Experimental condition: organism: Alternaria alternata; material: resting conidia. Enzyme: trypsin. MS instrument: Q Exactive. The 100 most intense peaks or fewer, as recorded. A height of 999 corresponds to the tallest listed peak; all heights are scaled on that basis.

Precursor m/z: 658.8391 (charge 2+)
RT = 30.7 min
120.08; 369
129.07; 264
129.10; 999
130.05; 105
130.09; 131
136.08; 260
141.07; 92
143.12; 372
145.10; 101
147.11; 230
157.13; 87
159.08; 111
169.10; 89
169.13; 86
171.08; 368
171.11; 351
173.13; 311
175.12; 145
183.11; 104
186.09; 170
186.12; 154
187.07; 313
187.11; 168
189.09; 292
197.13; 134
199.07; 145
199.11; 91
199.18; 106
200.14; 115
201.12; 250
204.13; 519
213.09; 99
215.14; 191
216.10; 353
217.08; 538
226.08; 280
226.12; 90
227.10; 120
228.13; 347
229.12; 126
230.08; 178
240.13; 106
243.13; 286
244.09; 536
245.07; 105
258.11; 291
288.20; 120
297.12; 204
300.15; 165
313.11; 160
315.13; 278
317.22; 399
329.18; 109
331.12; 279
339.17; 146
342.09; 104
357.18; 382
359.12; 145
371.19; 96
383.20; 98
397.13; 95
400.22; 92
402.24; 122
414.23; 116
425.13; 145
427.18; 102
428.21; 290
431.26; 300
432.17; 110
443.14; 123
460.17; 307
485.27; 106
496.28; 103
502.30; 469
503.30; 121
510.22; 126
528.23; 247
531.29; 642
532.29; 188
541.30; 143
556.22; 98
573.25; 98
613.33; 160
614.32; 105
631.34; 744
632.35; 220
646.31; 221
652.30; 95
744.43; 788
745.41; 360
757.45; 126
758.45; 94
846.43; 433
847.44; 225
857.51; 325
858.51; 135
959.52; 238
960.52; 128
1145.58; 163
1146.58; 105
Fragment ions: y1+ (147.11), y2+ (204.13), y3+ (317.22), y4+ (431.26), y5+ (502.30), y6+ (631.34), y7+ (744.43), y8+ (857.51), b2+ (217.08), b3+ (331.12), b4+ (460.17), b5+ (573.25), y1-H2O+ (129.10), y1-NH3+ (130.09), y2-H2O+ (186.12), y2-NH3+ (187.11), y4-NH3+ (414.23), y5-NH3+ (485.27), y6-H2O+ (613.33), b2-H2O+ (199.07), b3-H2O+ (313.11), b4-NH3+ (443.14), b5-NH3+ (556.22), a2+ (189.09), a4+ (432.17), internal-EAN-H2O (297.12), internal-EAN (315.13), internal-NEL-H2O (339.17), internal-NEL (357.18), internal-DNE (359.12), internal-IEAN (428.21), y5+ iso1 (503.30), y6+ iso1 (632.35), y8+ iso1 (858.51)
Peptide candidates:
1. TDNELIEANLGK [99%]
Mods: none; Elemental formula: C55H93N15O22; Mass error: +1.3 ppm; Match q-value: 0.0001; From protein: 60S ribosomal protein (AA0117_g6745, A0A177D905); Precursor neutral mass: 1315.664 Da; Order not shown by the fragments: T1-D2